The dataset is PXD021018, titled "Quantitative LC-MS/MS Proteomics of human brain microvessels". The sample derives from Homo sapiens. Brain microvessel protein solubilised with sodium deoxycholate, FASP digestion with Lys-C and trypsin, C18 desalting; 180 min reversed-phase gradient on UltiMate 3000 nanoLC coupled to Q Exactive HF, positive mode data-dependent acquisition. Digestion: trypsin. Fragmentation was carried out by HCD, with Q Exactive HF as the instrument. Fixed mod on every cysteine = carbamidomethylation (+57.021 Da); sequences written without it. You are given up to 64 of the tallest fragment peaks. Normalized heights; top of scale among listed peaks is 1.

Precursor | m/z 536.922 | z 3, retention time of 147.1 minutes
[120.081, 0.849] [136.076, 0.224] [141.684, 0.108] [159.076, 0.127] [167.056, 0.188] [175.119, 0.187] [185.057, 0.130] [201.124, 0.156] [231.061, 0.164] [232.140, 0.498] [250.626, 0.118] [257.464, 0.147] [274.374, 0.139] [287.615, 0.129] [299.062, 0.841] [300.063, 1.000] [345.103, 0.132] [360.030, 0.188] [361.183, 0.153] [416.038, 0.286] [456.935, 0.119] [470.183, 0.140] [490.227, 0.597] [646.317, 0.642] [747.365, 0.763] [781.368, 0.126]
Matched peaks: y(1) at 175.119, y(2) at 232.140, y(3) at 361.183, y(4) at 490.227, y(6) at 646.317, y(7) at 747.365, b(2) at 231.061, b(3) at 345.103, int. AS at 159.076, int. SI at 201.124, immonium F at 120.081
Sequences that fit:
1) DDNFASIVTGVEEGR - very strong, 99%
Mods: none
Formula: C67H105N19O27
Theoretical neutral mass: 1607.7427 Da
Explained intensity: 52%
Bonds covered: 8 of 14
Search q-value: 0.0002
Termini: one end was not made by the enzyme
Stretches of unproven order: F4-V8, G10-V11